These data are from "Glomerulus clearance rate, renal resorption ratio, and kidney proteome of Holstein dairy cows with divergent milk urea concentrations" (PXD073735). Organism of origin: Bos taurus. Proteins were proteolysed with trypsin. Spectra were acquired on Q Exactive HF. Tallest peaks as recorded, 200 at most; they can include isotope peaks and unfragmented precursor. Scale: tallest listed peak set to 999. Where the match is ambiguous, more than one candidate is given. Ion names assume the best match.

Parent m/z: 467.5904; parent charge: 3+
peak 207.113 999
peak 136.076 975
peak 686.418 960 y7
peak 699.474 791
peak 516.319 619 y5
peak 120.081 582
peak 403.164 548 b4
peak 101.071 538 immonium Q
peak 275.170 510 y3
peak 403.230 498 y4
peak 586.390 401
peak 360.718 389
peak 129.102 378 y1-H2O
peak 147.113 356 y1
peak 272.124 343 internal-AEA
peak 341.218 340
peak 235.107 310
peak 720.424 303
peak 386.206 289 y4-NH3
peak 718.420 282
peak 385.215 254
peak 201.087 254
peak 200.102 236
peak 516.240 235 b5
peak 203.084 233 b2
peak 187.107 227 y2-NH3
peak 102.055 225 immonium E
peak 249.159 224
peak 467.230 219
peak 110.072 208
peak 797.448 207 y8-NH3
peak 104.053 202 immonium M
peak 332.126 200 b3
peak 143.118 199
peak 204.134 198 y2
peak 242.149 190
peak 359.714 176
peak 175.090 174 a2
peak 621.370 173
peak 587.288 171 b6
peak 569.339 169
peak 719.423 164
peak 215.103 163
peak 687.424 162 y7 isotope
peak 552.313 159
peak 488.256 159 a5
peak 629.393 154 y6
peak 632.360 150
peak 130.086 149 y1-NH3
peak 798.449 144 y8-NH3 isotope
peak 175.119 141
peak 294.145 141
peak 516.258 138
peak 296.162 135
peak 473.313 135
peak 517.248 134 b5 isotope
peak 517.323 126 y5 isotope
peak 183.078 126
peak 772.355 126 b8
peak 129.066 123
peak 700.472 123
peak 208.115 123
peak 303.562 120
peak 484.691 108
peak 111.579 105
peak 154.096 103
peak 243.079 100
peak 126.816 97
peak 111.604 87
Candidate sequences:
1. MAEAIAQGLIQAGK (0.99)
Mods: none | Formula: C60H105N17O19S | Calculated monoisotopic mass: 1399.7493 Da | Mass error: +0.0 ppm | Explained intensity: 45% | Bond coverage: 12 of 13 | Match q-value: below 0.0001 | Protein match: Pyrroline-5-carboxylate reductase 3 (PYCR3, Q58D08) | Precursor neutral mass: 1399.749 Da | Residues whose order the peaks leave open: M1-A2